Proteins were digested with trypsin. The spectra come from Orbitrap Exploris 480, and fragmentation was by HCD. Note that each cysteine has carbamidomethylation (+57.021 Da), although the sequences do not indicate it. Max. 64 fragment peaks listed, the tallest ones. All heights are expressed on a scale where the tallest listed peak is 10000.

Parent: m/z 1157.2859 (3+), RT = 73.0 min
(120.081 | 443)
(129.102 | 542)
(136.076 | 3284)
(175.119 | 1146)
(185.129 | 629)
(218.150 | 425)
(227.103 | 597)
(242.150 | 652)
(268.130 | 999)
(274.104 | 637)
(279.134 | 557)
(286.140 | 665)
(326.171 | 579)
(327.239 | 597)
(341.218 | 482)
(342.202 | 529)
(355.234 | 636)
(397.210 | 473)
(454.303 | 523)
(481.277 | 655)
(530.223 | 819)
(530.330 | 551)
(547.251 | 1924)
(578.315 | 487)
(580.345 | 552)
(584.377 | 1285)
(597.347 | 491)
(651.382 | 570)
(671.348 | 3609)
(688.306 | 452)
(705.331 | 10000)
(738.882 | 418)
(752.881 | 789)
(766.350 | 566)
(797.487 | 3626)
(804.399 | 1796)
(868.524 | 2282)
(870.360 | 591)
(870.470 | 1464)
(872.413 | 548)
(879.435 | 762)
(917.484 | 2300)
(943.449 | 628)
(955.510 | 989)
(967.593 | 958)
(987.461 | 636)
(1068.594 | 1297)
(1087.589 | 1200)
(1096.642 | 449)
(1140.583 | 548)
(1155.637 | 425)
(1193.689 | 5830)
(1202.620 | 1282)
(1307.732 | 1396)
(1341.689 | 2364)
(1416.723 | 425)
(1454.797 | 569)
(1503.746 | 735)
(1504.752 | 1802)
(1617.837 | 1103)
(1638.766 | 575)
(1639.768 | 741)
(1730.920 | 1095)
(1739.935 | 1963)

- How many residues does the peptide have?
  The peptide is 34 residues long.

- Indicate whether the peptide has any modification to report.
  No modifications to list.

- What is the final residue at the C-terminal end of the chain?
  Lysine, K.

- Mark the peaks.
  [(1193.69, "y13"), (797.49, "y9"), (671.35, "b13^2+"), (136.08, "Imm-Y"), (1341.69, "b13"), (868.52, "y10"), (1739.94, "y18"), (547.25, "internal-PSTFN"), (1504.75, "b14"), (870.47, "y18^2+"), (1307.73, "y14"), (1068.59, "b10"), (1617.84, "b15"), (1730.92, "b16"), (268.13, "internal-PST-18"), (955.51, "b9"), (967.59, "y11"), (752.88, "b14^2+"), (286.14, "internal-PST"), (481.28, "internal-PAVAAA"), (242.15, "b3"), (274.10, "internal-SAD"), (355.23, "b4"), (185.13, "b2"), (327.24, "a4"), (227.10, "internal-PE"), (326.17, "internal-PEV"), (1454.80, "y15"), (530.33, "y6"), (129.10, "y1-18"), (454.30, "b5"), (597.35, "y13^2+"), (578.32, "b11^2+"), (341.22, "internal-AGIV"), (397.21, "internal-PEVA"), (1096.64, "y12"), (120.08, "Imm-F"), (218.15, "y2")]

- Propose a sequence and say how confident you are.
  IAGIVKDEELSADYIIPSTFNPEVAPAVAAAVAK
ID confidence: 99%

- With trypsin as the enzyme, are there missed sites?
  After K6; 1 in total.

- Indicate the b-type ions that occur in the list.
  b2, b3, b4, b5, b9, b10, b11, b13, b14, b15 and b16.

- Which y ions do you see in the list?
  y2, y6, y9, y10, y11, y12, y13, y14, y15 and y18.